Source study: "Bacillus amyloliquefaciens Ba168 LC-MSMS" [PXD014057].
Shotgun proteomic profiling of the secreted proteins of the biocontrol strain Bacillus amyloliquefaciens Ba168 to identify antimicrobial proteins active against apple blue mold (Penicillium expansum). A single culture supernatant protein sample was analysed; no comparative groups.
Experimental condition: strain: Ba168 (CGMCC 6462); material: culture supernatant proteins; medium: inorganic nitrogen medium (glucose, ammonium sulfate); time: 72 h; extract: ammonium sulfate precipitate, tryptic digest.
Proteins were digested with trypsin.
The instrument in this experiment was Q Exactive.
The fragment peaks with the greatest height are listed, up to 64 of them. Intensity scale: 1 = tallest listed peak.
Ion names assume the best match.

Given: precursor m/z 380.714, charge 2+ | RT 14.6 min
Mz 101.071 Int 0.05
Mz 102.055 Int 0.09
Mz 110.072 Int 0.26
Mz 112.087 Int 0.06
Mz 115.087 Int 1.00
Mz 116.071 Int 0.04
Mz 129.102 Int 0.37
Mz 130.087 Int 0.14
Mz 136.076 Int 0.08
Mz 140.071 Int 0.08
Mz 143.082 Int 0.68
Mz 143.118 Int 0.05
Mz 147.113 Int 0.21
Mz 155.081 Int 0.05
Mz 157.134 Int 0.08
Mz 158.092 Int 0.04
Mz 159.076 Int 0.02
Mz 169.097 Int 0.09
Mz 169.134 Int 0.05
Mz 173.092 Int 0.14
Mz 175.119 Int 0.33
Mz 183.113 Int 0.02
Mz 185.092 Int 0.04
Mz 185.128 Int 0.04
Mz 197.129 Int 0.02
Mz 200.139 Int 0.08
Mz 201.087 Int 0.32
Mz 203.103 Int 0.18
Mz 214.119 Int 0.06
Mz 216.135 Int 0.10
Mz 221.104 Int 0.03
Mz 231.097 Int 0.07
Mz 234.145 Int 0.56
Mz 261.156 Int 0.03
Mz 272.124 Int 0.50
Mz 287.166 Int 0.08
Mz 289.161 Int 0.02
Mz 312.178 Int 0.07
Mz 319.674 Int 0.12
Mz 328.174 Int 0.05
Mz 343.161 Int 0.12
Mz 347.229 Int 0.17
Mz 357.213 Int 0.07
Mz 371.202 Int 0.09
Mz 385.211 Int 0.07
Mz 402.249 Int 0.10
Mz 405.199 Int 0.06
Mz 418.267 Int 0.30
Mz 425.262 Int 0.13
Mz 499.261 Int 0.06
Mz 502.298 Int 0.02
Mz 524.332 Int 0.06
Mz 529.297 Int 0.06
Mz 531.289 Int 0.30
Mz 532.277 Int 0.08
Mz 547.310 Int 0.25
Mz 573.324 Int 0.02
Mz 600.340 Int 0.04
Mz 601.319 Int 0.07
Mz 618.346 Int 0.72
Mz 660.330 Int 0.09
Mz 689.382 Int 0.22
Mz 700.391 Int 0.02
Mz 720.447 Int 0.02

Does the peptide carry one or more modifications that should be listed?
No reportable modification.

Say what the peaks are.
[(147.113, "y1 +K"), (234.145, "y2 +S"), (347.229, "y3 +I"), (418.267, "y4 +A"), (547.310, "y5 +E"), (618.346, "y6 +A"), (689.382, "y7 +A"), (143.082, "b2 +AA"), (214.119, "b3 +A"), (343.161, "b4 +E"), (129.102, "y1-H2O"), (130.087, "y1-NH3"), (216.135, "y2-H2O"), (529.297, "y5-H2O"), (600.340, "y6-H2O"), (601.319, "y6-NH3"), (115.087, "a2"), (157.134, "internal AI-CO"), (173.092, "internal AE-CO"), (185.128, "internal AI"), (201.087, "internal AE"), (272.124, "internal AAE"), (385.211, "internal AEAI"), (102.055, "immonium E")]

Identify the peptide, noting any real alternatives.
AAAEAISK (prob. 0.99)

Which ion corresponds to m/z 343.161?
That peak, m/z 343.161, is b4: the first 4 residues (AAAE), charge 1+.

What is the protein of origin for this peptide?
TasA (tasA, E4W6B9), residues 148 to 155; number of other genes with the same peptide: 1.

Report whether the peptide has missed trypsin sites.
No missed cleavages.